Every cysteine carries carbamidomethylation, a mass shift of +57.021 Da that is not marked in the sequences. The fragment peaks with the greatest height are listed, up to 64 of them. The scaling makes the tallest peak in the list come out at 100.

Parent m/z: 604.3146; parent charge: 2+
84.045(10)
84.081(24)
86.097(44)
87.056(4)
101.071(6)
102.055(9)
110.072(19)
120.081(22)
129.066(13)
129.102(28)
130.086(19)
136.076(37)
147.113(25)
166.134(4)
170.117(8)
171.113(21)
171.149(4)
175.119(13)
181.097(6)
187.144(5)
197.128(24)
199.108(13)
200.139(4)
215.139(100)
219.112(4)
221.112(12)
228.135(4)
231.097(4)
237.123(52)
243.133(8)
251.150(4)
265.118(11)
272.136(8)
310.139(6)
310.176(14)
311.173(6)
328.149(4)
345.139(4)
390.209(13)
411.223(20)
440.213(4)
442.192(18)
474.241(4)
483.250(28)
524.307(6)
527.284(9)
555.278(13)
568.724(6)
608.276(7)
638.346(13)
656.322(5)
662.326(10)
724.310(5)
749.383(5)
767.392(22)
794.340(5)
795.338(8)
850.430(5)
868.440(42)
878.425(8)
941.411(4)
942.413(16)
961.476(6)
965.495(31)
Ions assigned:
y1 +K: 147.113
y2 +Y: 310.176
y3 +T: 411.223
y4 +I: 524.307
y5 +N: 638.346
y6 +E: 767.392
y7 +T: 868.440
y8 +P: 965.495
y8++: 483.250
b2 +EI: 243.133
y1-H2O: 129.102
y1-NH3: 130.086
y6-H2O: 749.383
y7-H2O: 850.430
y8-H2O++: 474.241
a1: 102.055
a2: 215.139
internal PT-CO: 171.113
internal PT-H2O: 181.097
internal PT: 199.108
internal NI-CO: 200.139
internal NI: 228.135
internal TE: 231.097
internal TY-CO: 237.123
internal TY: 265.118
internal PTE-H2O: 310.139
internal PTE: 328.149
internal TEN: 345.139
internal PTEN: 442.192
internal PTENI: 555.278
internal PTENIT: 656.322
imm. E-H2O: 84.045
imm. K-NH3: 84.081
imm. L/I: 86.097
imm. N: 87.056
imm. Y: 136.076
Shortlist:
1. EIPTENITYK	near certain, 99%
Formula: C54H86N12O19; Precursor error: +1.2 ppm; Backbone bonds with an ion: 8 of 9; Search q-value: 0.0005; Protein match: Cullin-like protein, putative (PF3D7_0629800, C6KTD3); Location: 252-261; Protein's organism: Plasmodium falciparum; Measured neutral mass: 1206.615 Da; Residues the ladder does not order: E1-I2

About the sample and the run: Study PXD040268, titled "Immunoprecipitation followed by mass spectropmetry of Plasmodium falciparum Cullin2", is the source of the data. The specimen is from Plasmodium falciparum 3D7. Sample conditions: material: asexual blood-stage parasites (saponin-isolated); genotype: PfCullin-2-cDDHA knock-in (HA-tagged); treatment: bait PfCullin-2-HA; extract: anti-HA immunoprecipitate. Protein cleavage by trypsin. Instrument: Q Exactive HF; fragmentation: HCD.